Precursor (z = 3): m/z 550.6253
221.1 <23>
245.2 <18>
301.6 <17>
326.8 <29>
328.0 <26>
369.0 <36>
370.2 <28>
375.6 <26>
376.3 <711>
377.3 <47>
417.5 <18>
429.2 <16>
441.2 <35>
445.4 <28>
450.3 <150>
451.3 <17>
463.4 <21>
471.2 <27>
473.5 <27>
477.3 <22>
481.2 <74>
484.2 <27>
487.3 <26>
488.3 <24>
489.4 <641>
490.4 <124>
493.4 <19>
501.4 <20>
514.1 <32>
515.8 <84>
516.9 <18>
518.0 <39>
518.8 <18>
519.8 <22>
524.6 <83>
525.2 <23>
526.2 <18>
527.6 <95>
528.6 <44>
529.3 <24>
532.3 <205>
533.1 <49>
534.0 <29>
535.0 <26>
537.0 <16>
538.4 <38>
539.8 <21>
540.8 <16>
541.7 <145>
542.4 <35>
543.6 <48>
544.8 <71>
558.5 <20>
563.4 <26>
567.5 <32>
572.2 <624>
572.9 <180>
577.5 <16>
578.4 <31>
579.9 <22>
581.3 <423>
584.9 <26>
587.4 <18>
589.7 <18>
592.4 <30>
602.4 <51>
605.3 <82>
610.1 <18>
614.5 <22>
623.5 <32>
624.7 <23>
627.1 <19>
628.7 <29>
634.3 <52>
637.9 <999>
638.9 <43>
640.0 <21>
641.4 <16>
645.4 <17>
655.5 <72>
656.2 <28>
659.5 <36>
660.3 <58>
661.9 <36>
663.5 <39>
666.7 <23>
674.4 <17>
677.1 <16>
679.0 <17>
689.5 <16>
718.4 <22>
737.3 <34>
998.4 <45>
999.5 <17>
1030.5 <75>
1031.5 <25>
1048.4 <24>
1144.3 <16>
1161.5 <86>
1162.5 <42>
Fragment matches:
* 376.3 = y1+ +K[+229.1629]
* 489.4 = y2+ +L
* 602.4 = y3+ +L
* 1048.4 = b10+
* 524.6 = b10++
* 1161.5 = b11+ +L
* 581.3 = b11++
* 637.9 = b12++ +L
* 515.8 = b10-H2O++
* 572.2 = b11-H2O++
* 377.3 = y1+ isotope
* 490.4 = y2+ isotope
* 1162.5 = b11+ isotope
Peptide: M[+15.9949]EEQGLADASLLK[+229.1629]
Chance of being right: 99%
Formula: C67[13C]4H121N16[15N]O25S
Matched intensity: 55%
Bond coverage: 3 of 12
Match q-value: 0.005
Source protein: Ataxin-10 (ATXN10, Q9UBB4)
Measured neutral mass: 1648.854 Da

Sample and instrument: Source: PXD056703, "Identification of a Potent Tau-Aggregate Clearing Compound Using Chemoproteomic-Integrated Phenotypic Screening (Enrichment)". Taxonomy: Homo sapiens. The sample: strain: SH-SY5Y; material: cell lysate; extract: streptavidin enrichment of probe-labelled proteins. Digest: trypsin. Data were collected with CID fragmentation on Orbitrap Fusion Lumos. The fragment scans are low resolution (about ±0.5 m/z).